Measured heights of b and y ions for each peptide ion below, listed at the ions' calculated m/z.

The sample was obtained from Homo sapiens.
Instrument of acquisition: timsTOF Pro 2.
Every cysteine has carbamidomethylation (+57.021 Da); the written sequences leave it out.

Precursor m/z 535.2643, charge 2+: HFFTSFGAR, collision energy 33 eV
m/z 432.203 intensiteit 49.7 "b3+"
m/z 537.278 intensiteit 57.2 "y5+"
m/z 638.326 intensiteit 24.9 "y6+"
m/z 785.394 intensiteit 100.0 "y7+"
m/z 932.462 intensiteit 85.0 "y8+"

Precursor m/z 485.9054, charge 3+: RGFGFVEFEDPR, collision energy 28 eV
m/z 272.172 intensiteit 36.8 "y2+"
m/z 361.198 intensiteit 38.2 "b3+"
m/z 387.199 intensiteit 32.4 "y3+"
m/z 418.220 intensiteit 32.0 "b4+"
m/z 516.241 intensiteit 54.8 "y4+"
m/z 548.259 intensiteit 36.0 "y9++"
m/z 565.288 intensiteit 100.0 "b5+"
m/z 663.310 intensiteit 83.3 "y5+"
m/z 664.357 intensiteit 68.8 "b6+"
m/z 792.352 intensiteit 45.2 "y6+"
m/z 793.399 intensiteit 60.5 "b7+"
m/z 891.421 intensiteit 26.8 "y7+"

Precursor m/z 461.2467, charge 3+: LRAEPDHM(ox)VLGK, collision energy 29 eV
m/z 317.218 intensiteit 26.5 "y3+"
m/z 410.209 intensiteit 100.0 "b7++"
m/z 416.287 intensiteit 22.2 "y4+"
m/z 456.734 intensiteit 98.4 "y8++"
m/z 470.272 intensiteit 21.2 "b4+"
m/z 483.727 intensiteit 93.7 "b8++"
m/z 533.261 intensiteit 47.6 "b9++"
m/z 563.322 intensiteit 28.6 "y5+"
m/z 567.325 intensiteit 43.4 "b5+"
m/z 618.314 intensiteit 30.2 "b11++"
m/z 682.352 intensiteit 77.2 "b6+"
m/z 700.381 intensiteit 18.5 "y6+"
m/z 819.411 intensiteit 24.9 "b7+"

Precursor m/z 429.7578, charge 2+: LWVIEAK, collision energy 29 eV
m/z 218.150 intensiteit 71.2 "y2+"
m/z 300.171 intensiteit 52.3 "b2+"
m/z 347.193 intensiteit 39.4 "y3+"
m/z 460.277 intensiteit 100.0 "y4+"
m/z 559.345 intensiteit 70.5 "y5+"
m/z 745.424 intensiteit 55.3 "y6+"

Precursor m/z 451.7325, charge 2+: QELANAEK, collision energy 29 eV
m/z 258.108 intensiteit 73.6 "b2+"
m/z 442.230 intensiteit 100.0 "b4+"
m/z 532.273 intensiteit 64.8 "y5+"
m/z 556.273 intensiteit 49.4 "b5+"
m/z 645.357 intensiteit 80.2 "y6+"
m/z 774.399 intensiteit 63.7 "y7+"

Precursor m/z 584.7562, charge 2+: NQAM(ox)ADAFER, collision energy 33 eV
m/z 522.267 intensiteit 100.0 "y4+"
m/z 637.294 intensiteit 97.8 "y5+"
m/z 708.331 intensiteit 49.4 "y6+"
m/z 855.367 intensiteit 83.2 "y7+"
m/z 926.404 intensiteit 73.0 "y8+"

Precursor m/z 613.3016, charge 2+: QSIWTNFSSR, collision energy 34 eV
m/z 329.182 intensiteit 34.2 "b3+"
m/z 610.294 intensiteit 17.6 "y5+"
m/z 711.342 intensiteit 100.0 "y6+"
m/z 897.421 intensiteit 40.0 "y7+"
m/z 1010.505 intensiteit 32.7 "y8+"
m/z 1097.537 intensiteit 22.9 "y9+"

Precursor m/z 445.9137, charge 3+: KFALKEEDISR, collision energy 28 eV
m/z 262.151 intensiteit 72.2 "y2+"
m/z 375.235 intensiteit 60.0 "y3+"
m/z 438.725 intensiteit 100.0 "y7++"
m/z 460.292 intensiteit 86.1 "b4+"
m/z 530.785 intensiteit 92.2 "y9++"
m/z 604.320 intensiteit 85.2 "y10++"
m/z 619.305 intensiteit 91.3 "y5+"
m/z 748.347 intensiteit 43.5 "y6+"

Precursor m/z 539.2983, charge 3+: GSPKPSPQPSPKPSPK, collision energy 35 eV
m/z 419.245 intensiteit 100.0 "y8++"
m/z 428.250 intensiteit 28.5 "y4+"
m/z 530.775 intensiteit 75.3 "b11++"
m/z 531.801 intensiteit 13.3 "y10++"
m/z 554.293 intensiteit 27.2 "b6+"
m/z 556.345 intensiteit 25.3 "y5+"
m/z 575.317 intensiteit 29.7 "y11++"
m/z 623.843 intensiteit 61.4 "y12++"
m/z 653.398 intensiteit 46.2 "y6+"
m/z 686.865 intensiteit 79.7 "b14++"
m/z 687.891 intensiteit 24.7 "y13++"
m/z 740.430 intensiteit 27.9 "y7+"
m/z 779.405 intensiteit 26.6 "b8+"
m/z 837.483 intensiteit 74.1 "y8+"
m/z 965.541 intensiteit 41.8 "y9+"
m/z 1062.594 intensiteit 32.3 "y10+"